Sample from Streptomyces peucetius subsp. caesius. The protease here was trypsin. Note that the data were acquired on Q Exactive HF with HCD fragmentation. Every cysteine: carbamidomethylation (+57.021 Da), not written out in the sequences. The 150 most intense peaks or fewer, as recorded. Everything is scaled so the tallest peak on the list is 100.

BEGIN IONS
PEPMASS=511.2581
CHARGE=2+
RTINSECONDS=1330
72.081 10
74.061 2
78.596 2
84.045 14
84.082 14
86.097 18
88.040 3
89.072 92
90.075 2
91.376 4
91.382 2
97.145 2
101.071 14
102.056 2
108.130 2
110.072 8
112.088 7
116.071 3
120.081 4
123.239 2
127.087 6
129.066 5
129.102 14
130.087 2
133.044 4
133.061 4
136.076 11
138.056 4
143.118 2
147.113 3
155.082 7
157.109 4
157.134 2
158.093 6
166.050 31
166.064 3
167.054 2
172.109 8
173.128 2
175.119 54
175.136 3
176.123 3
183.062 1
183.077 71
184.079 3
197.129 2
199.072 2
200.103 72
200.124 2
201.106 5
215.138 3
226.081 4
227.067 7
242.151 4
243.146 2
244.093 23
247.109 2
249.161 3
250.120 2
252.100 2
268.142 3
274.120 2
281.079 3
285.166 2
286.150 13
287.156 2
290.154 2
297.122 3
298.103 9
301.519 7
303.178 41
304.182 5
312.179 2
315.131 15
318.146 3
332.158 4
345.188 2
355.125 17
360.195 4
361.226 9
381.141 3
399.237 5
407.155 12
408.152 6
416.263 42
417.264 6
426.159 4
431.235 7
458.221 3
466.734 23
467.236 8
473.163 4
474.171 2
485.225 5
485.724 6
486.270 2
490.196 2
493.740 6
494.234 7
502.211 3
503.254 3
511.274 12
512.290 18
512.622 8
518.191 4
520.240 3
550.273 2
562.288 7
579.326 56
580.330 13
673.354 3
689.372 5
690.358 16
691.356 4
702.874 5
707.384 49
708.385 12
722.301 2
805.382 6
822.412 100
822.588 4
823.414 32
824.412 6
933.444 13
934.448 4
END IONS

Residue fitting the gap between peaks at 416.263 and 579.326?
The residue matching the gap of 163.063 is tyrosine (Y), residue mass 163.063.

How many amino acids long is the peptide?
8 residues long.

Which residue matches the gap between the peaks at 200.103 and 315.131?
The difference is 115.028, which corresponds to aspartate (D), residue mass 115.027.

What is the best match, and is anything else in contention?
1. AQDQYLQR	0.99

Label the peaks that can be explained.
822.412 is y6, 200.103 is b2, 183.077 is b2-NH3, 579.326 is y4, 175.119 is y1, 707.384 is y5, 416.263 is y3, 303.178 is y2, 823.414 is y6 M+1, 466.734 is y7-H2O(2+), 244.093 is int QD, 86.097 is immonium L/I, 690.358 is y5-NH3, 315.131 is b3, 84.045 is immonium Q-NH3, 101.071 is immonium Q, 580.330 is y4 M+1, 933.444 is y7-NH3, 286.150 is y2-NH3, 708.385 is y5 M+1, 407.155 is int DQY, 136.076 is immonium Y, 298.103 is b3-NH3, 172.109 is a2, 467.236 is y7-H2O(2+) M+1, 112.088 is immonium R-NH3, 805.382 is y6-NH3, 158.093 is y1-NH3, 824.412 is y6 M+2, 417.264 is y3 M+1, 304.182 is y2 M+1, 399.237 is y3-NH3, 201.106 is b2 M+1, 157.109 is y1-H2O, 691.356 is y5-NH3 M+1, 934.448 is y7-NH3 M+1, 426.159 is b4-NH3, 242.151 is int LQ, 184.079 is b2-NH3 M+1, 297.122 is b3-H2O, 520.240 is int DQYL, 176.123 is y1 M+1, 88.040 is immonium D, 287.156 is y2-NH3 M+1, 285.166 is y2-H2O